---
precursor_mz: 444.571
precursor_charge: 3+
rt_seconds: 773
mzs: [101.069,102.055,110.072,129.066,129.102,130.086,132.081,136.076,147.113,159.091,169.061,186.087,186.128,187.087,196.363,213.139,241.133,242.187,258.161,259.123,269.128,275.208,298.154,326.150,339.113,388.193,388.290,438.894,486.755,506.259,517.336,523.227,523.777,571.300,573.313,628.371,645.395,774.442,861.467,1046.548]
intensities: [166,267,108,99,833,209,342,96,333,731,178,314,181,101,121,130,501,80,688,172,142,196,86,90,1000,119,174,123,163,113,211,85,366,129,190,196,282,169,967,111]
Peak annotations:
ion	m/z
y1 +K	147.113
y2 +K	275.208
y3 +L	388.290
y4 +E	517.336
y5 +Q	645.395
y6 +E	774.442
y7 +S	861.467
y9 +GQ	1046.548
y9²⁺	523.777
y10²⁺ +V	573.313
y1-H2O	129.102
y1-NH3	130.086
y5-NH3	628.371
y8-NH3²⁺	486.755
a2	258.161
precursor-NH3³⁺	438.894
int. GQ	186.087
int. LK	242.187
Q immonium	101.069
E immonium	102.055
W immonium	159.091
Candidate sequences:
* WVGQSEQELKK, confident, 99%
Chemical formula: C59H94N16O19
Calculated monoisotopic mass: 1330.6881 Da
Bond coverage: 9 of 10
Protein match: Dihydrolipoyl dehydrogenase (SMACR_08297, A0A8S8ZJB7)
Residues: 397-407
Precursor neutral mass: 1330.691 Da
Specificity: one end was not made by the enzyme
Stretches of unproven order: G3-Q4

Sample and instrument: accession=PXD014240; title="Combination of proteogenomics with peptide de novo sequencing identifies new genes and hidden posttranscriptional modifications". Organism: Sordaria macrospora. Digested with trypsin.